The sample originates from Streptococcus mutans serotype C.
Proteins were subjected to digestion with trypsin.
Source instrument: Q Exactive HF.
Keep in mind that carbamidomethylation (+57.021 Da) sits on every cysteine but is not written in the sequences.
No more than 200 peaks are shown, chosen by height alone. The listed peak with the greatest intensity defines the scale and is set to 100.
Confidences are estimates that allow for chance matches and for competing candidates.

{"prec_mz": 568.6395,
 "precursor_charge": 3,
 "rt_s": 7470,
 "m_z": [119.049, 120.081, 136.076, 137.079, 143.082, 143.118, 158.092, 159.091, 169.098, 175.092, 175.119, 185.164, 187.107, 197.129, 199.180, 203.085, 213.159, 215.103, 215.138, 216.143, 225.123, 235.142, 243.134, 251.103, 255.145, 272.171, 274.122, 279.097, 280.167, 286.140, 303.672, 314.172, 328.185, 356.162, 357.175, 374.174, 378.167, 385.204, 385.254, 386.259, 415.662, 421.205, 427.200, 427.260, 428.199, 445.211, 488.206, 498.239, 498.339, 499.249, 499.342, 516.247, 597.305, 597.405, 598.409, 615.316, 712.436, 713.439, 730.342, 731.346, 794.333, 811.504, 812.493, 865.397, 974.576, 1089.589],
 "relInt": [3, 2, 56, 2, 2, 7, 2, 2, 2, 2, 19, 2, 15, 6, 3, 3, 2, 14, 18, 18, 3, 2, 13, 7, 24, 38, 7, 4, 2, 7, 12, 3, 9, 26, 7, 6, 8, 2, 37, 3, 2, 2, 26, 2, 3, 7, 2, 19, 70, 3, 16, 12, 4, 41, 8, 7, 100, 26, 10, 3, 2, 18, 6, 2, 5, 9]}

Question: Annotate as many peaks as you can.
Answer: 175.119 y1 +R | 272.171 y2 +P | 385.254 y3 +I | 498.339 y4 +L | 597.405 y5 +V | 712.436 y6 +D | 811.504 y7 +V | 1089.589 y9 +DY | 243.134 b2 +EL | 374.174 b3 +M | 445.211 b4 +A | 516.247 b5 +A | 615.316 b6 +V | 730.342 b7 +D | 158.092 y1-NH3 | 255.145 y2-NH3 | 225.123 b2-H2O | 356.162 b3-H2O | 427.200 b4-H2O | 498.239 b5-H2O | 597.305 b6-H2O | 215.138 a2 | 143.082 int(AA) | 185.164 int(VL-CO) | 187.107 int(VD-CO) | 203.085 int(MA) | 213.159 int(VL) | 215.103 int(VD) | 251.103 int(DY-CO) | 274.122 int(MAA) | 279.097 int(DY) | 286.140 int(AVD) | 314.172 int(VDV) | 328.185 int(DVL) | 357.175 int(AAVD) | 378.167 int(VDY) | 136.076 immonium Y | 137.079 immonium Y 13C | 386.259 y3 13C | 499.342 y4 13C | 598.409 y5 13C | 713.439 y6 13C | 731.346 b7 13C

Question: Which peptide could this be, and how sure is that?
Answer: ELMAAVDYVDVLIPR
ID confidence: very high
Lower-ranked matches: none close